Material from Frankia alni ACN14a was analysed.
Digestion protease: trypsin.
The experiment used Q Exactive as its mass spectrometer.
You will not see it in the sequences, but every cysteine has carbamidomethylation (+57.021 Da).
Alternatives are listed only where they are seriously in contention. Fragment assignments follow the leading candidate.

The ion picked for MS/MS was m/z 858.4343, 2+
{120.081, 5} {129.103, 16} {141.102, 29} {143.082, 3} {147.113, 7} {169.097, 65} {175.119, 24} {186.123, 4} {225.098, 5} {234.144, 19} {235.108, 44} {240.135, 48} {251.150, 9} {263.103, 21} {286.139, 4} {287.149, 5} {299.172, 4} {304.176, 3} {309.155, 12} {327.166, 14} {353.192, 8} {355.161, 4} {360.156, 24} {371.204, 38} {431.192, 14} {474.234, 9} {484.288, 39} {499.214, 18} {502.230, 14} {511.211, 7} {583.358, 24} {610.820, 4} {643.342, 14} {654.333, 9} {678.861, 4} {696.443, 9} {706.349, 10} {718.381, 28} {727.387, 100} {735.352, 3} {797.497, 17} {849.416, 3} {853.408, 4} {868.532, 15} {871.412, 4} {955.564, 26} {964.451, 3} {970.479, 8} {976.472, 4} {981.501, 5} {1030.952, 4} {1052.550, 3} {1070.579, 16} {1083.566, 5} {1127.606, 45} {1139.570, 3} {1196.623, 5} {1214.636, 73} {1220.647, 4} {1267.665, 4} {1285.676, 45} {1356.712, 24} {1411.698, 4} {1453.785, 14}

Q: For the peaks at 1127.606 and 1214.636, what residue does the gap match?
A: A gap of 87.030 fits serine (S), residue mass 87.032.

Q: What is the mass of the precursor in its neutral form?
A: First m/z − 1.00728, then × 2: 1714.854 Da.

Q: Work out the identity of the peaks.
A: 727.39 y15^2+, 1214.64 y12, 169.10 PA internal, 240.14 PAA internal, 1127.61 y11, 1285.68 y13, 235.11 a2, 484.29 y4, 371.20 y3, 141.10 PA-CO internal, 718.38 y15-H2O^2+, 955.56 y9, 583.36 y5, 1356.71 y14, 360.16 b3, 263.10 b2, 234.14 y2, 499.21 PAASGD internal, 797.50 y7, 129.10 y1-H2O, 1070.58 y10, 868.53 y8, 643.34 y13^2+, 327.17 PAAS internal, 431.19 b4, 502.23 b5, 696.44 y6, 251.15 LH internal, 474.23 a5, 353.19 y3-H2O, 147.11 y1, 225.10 HS internal, 1196.62 y12-H2O, 120.08 immonium F, 678.86 y14^2+, 1267.67 y13-H2O, 143.08 AA internal

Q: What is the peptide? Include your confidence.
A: DFPAASGDSATIVLHSK
P(correct): 0.99
Alternatives: n/a

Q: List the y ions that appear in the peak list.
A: y1, y2, y3, y4, y5, y6, y7, y8, y9, y10, y11, y12, y13, y14 and y15.

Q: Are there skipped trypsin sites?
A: None were missed.

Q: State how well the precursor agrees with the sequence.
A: Using the theoretical m/z of 858.4336, one obtains an error of +0.8 ppm.

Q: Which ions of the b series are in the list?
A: b2, b3, b4 and b5.